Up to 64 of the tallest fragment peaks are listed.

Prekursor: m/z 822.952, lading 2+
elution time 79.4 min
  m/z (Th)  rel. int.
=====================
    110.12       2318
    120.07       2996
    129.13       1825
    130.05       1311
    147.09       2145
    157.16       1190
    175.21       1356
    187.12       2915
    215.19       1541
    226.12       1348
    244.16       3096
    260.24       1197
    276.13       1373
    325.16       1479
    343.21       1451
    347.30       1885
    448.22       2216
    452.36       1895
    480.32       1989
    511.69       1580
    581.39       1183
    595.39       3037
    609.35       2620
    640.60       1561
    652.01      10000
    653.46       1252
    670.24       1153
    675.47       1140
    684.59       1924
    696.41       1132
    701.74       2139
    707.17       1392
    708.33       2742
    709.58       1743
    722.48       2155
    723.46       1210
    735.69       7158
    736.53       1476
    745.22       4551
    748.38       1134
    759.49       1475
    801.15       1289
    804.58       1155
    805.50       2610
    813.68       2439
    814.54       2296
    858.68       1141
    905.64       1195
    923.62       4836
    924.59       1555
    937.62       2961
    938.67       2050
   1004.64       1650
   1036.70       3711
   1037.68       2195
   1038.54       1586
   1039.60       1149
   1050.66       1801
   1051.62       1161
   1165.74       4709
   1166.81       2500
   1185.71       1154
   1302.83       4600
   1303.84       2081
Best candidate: GVSVHEISQIFTSIK (confidence 99%)
Molecular formula: C74H121N19O23
Matched intensity: 62%
Bonds covered: 12 of 14
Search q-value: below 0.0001
Neutral mass: 1643.889 Da
Order not shown by the fragments: G1-V2, S8-Q9
Peak identities: 147.09 -> y1 | 260.24 -> y2 | 347.30 -> y3 | 448.22 -> y4 | 595.39 -> y5 | 923.62 -> y8 | 1036.70 -> y9 | 1165.74 -> y10 | 1302.83 -> y11 | 652.01 -> y11++ | 701.74 -> y12++ | 745.22 -> y13++ | 157.16 -> b2 | 244.16 -> b3 | 343.21 -> b4 | 480.32 -> b5 | 609.35 -> b6 | 722.48 -> b7 | 937.62 -> b9 | 1050.66 -> b10 | 226.12 -> b3-H2O | 325.16 -> b4-H2O | 452.36 -> a5 | 581.39 -> a6 | 129.13 -> a2 or y1-H2O | 110.12 -> immonium H | 120.07 -> immonium F | 723.46 -> b7 isotope | 924.59 -> y8 isotope | 938.67 -> b9 isotope | 1037.68 -> y9 isotope | 1051.62 -> b10 isotope | 1166.81 -> y10 isotope | 1303.84 -> y11 isotope

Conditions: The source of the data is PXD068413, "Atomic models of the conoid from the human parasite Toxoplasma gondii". The sample was sourced from Toxoplasma gondii. The peptides result from digestion with trypsin. Source instrument: Orbitrap Eclipse. MS2 resolution: low (0.5 m/z tolerance).